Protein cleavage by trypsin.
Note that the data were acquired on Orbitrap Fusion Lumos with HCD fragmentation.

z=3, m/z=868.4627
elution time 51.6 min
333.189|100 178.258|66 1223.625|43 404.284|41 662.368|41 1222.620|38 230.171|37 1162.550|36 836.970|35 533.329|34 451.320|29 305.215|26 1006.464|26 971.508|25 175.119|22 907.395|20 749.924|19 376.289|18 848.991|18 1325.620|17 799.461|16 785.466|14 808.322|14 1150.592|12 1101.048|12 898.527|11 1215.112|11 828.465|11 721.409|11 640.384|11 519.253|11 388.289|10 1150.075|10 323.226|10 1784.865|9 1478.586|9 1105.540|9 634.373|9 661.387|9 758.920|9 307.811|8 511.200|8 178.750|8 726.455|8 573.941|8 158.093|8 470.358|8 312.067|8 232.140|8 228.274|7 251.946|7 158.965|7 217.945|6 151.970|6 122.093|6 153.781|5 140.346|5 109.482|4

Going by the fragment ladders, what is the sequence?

The precursor, m/z 868.4627 with charge state 3+, has neutral mass 2602.366 Da.

y-ion series, C-terminus onward, starting at 19.018 (water plus a proton):
y1 175.119: +156.101 = R
y2 232.140: +57.021 = G
y3 333.189: +101.049 = T
y? 519.253: +186.064 = a gap that could be W, or A + D, or E + G
y? 808.322: +289.069 = a gap that could be C(+57.02) + E
y? 907.395: +99.073 = V
y? 1006.464: +99.069 = V
y? 1105.540: +99.076 = V
y? 1162.550: +57.010 = G
y? 1325.620: +163.070 = Y
Subtract the last y ion from the whole peptide (MH+): 1277.75 = an unread stretch

Reading the b ions from the N-terminus, with a proton (1.007) as the start:
b1 404.284: +403.277 = V with the terminal +304.21
b2 533.329: +129.045 = E
b3 662.368: +129.039 = E

The complement of y 1325.620 lies 616.39 from b 662.368: an unread stretch

Together the steps give [+304.2071]-VEE[616.39]YGVVV[289.069][186.064]TGR, with each open stretch written as its mass.

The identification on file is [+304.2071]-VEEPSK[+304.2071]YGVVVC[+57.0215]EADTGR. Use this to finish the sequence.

The gap of 616.39 is PSK[+304.2071], calculated 616.387.
The gap of 289.069 is C[+57.0215]E, calculated 289.073.
The gap of 186.064 is AD, calculated 186.064.
Its calculated mass is 2602.356 Da, and the precursor gives 2602.366.

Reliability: almost certain, 99%
Annotated peaks:
158.09: y(1)-NH3
175.12: y(1)
232.14: y(2)
305.22: cleaved tag
333.19: y(3)
376.29: a(1)
404.28: b(1)
519.25: y(5)
533.33: b(2)
634.37: a(3)
662.37: b(3)
721.41: b(7)++
749.92: b(8)++
799.46: b(9)++
808.32: y(7)
848.99: b(10)++
898.53: b(11)++
907.40: y(8)
971.51: y(15)++
1006.46: y(9)
1105.54: y(10)
1162.55: y(11)
1325.62: y(12)